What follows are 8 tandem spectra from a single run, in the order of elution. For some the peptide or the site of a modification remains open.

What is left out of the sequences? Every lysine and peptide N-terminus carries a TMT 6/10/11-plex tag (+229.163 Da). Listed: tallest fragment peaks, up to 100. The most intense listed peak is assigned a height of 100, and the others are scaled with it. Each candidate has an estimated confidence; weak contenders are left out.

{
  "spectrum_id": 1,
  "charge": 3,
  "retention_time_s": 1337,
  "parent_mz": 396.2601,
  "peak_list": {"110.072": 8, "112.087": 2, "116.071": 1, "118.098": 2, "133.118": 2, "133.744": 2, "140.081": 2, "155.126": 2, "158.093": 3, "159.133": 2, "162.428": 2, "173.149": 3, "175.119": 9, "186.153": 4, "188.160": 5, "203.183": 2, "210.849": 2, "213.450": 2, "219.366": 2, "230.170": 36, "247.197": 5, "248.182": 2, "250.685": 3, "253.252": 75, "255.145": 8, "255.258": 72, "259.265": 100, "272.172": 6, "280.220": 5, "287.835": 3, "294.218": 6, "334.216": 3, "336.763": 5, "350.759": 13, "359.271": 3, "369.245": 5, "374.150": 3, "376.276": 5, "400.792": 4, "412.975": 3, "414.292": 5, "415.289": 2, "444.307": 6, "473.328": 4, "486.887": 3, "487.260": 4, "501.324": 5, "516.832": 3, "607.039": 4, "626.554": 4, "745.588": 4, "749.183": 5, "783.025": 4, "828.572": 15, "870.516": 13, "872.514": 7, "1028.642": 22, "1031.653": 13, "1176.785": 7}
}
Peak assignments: no assignments
Likeliest peptide: not identified

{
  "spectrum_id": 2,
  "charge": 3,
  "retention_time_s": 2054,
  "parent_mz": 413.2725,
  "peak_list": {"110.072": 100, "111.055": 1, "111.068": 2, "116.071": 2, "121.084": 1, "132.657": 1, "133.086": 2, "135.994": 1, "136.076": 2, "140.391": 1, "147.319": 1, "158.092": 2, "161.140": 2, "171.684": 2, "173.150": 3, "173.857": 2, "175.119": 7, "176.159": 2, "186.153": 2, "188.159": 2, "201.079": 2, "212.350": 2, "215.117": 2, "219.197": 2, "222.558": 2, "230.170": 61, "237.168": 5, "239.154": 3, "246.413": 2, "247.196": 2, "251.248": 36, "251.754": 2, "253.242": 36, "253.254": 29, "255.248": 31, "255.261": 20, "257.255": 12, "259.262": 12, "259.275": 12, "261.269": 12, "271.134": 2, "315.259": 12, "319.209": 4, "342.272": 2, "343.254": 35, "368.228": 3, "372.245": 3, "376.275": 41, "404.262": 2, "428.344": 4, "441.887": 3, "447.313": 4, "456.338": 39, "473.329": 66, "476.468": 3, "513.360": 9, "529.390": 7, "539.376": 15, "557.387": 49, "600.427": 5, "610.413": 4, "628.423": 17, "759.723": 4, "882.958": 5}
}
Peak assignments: 376.275 (y1); 473.329 (y2); 237.168 (y2^2); 343.254 (b1); 456.338 (b2); 557.387 (b3); 628.423 (b4); 539.376 (b3-H2O); 610.413 (b4-H2O); 315.259 (a1); 428.344 (a2); 529.390 (a3); 600.427 (a4); 110.072 (H immonium); 230.170 (intact tag)
Likeliest peptide: ILTAHPK, highly likely

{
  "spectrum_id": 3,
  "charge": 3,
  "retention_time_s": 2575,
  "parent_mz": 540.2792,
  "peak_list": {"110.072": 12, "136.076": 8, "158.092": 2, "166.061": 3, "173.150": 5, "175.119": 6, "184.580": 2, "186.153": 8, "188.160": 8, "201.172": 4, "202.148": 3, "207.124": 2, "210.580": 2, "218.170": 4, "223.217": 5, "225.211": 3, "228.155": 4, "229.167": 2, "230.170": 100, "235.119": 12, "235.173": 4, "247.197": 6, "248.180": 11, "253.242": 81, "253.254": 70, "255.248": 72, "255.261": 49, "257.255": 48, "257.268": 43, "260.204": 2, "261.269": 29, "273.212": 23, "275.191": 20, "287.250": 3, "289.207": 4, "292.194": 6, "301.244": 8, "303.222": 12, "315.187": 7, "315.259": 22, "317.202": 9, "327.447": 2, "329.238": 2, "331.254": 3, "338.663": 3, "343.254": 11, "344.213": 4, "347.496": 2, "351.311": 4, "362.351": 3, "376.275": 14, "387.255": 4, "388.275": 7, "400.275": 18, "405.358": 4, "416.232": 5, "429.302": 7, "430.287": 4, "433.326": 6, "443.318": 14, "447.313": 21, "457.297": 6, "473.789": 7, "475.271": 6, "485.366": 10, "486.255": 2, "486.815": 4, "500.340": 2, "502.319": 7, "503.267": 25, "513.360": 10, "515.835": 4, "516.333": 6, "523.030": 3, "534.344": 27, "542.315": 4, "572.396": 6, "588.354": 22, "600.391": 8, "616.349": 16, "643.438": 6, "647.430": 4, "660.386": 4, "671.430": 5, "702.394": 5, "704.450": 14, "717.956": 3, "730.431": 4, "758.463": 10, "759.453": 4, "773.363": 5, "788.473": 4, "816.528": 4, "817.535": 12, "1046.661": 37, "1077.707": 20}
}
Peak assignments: no assignments
Likeliest peptide: none found

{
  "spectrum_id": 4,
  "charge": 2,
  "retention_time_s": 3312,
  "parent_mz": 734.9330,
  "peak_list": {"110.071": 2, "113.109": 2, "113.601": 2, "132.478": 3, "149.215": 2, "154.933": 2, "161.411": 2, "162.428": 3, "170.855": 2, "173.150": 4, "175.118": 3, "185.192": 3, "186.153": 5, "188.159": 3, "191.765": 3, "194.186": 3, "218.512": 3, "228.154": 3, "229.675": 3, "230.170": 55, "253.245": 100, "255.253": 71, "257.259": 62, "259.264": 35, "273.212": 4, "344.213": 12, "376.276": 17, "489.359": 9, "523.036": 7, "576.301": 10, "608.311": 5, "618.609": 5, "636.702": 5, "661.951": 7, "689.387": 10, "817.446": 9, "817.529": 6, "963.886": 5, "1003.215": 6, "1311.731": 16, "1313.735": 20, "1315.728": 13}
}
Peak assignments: 376.276 (y1); 489.359 (y2); 344.213 (b1); 576.301 (b3); 689.387 (b4); 817.446 (b5); 230.170 (intact tag)
Likeliest peptide: NMTLQYLK, highly likely

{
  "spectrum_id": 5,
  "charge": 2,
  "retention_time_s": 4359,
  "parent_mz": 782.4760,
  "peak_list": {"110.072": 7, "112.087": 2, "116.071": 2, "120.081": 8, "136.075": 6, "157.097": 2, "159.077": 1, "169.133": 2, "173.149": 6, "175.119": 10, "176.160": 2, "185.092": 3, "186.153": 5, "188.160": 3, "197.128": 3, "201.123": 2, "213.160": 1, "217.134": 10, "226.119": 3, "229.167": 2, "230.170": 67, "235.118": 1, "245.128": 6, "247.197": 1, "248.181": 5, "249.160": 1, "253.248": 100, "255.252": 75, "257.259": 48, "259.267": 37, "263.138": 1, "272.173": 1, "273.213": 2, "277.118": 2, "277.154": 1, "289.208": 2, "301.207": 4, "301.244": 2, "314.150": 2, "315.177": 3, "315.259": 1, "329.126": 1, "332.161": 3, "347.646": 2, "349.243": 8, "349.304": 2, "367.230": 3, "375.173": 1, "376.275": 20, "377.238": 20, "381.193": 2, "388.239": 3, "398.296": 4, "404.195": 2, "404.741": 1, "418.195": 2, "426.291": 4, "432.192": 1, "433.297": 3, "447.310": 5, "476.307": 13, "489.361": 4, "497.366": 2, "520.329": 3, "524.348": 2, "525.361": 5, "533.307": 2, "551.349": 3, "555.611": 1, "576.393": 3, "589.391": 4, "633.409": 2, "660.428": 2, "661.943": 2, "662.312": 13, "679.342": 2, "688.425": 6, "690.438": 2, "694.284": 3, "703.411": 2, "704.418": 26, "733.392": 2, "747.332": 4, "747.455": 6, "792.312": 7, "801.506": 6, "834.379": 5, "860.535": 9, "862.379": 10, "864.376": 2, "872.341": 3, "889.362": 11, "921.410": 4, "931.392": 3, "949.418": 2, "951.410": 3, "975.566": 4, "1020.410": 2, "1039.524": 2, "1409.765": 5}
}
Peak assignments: 376.275 (y1); 489.361 (y2); 576.393 (y3); 690.438 (y4); 747.455 (y5); 860.535 (y6); 975.566 (y7); 377.238 (b1); 476.307 (b2); 589.391 (b3); 704.418 (b4); 349.243 (a1); 120.081 (F immonium); 230.170 (intact tag)
Likeliest peptide: FVIDIGNSLK, almost certain

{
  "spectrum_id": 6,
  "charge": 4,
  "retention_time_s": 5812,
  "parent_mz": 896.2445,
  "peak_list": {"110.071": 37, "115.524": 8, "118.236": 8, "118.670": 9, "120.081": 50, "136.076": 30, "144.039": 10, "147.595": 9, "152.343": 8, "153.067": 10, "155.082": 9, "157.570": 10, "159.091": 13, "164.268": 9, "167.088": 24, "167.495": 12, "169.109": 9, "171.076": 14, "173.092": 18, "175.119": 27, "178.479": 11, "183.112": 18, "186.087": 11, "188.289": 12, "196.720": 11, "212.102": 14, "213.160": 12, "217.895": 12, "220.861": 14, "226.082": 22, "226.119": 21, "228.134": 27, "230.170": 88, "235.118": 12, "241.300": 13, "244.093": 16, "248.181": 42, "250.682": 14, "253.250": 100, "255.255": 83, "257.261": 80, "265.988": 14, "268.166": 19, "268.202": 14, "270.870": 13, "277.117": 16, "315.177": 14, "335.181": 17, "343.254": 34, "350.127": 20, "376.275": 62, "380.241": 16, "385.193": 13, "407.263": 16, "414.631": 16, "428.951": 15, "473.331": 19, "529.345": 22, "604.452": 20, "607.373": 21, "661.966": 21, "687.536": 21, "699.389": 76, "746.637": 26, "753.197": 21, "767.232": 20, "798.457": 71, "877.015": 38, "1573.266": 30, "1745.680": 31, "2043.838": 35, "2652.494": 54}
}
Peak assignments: no assignments
Likeliest peptide: unidentified

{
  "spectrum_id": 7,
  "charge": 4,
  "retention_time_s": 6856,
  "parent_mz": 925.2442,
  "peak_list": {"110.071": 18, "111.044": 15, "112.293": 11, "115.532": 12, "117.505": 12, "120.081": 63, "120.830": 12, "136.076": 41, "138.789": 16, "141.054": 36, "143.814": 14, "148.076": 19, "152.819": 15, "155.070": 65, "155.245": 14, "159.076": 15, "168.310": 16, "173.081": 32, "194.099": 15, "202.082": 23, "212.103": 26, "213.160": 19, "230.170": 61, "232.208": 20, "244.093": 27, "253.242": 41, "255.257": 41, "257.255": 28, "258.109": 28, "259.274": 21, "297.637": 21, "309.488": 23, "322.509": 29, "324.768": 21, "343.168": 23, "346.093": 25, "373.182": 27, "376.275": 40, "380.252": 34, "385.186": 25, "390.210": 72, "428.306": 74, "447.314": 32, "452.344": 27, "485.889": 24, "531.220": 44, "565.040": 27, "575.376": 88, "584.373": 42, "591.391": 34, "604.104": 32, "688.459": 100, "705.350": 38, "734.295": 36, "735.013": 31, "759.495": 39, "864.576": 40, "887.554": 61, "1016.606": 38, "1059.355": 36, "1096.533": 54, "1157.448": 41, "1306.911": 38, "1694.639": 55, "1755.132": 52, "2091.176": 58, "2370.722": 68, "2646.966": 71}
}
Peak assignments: 390.210 (y3); 705.350 (y6); 1096.533 (y9); 428.306 (b2); 575.376 (b3); 688.459 (b4); 759.495 (b5); 887.554 (b6); 1016.606 (b7); 373.182 (y3-NH3); 120.081 (F immonium); 136.076 (Y immonium); 230.170 (intact tag)
Likeliest peptide: VVFIAQEINEEFSNQILATLLYLDSIDNTR, highly likely

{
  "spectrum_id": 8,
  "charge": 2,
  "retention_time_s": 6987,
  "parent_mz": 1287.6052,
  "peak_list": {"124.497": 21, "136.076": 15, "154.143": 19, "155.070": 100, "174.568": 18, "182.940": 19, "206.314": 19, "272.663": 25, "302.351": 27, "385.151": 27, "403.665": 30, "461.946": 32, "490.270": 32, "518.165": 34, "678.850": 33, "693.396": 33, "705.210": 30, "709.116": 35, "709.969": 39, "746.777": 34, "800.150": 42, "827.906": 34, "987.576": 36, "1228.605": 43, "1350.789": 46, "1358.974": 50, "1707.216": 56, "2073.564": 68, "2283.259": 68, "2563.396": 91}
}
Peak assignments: no assignments
Likeliest peptide: not identified

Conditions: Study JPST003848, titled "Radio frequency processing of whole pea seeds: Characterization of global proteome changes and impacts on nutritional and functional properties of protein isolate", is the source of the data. The sample under study is from Lathyrus oleraceus subsp. oleraceus. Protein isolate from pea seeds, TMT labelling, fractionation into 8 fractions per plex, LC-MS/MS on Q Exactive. Sample conditions: material: seed protein isolate. Proteolysis: trypsin. Run on Q Exactive.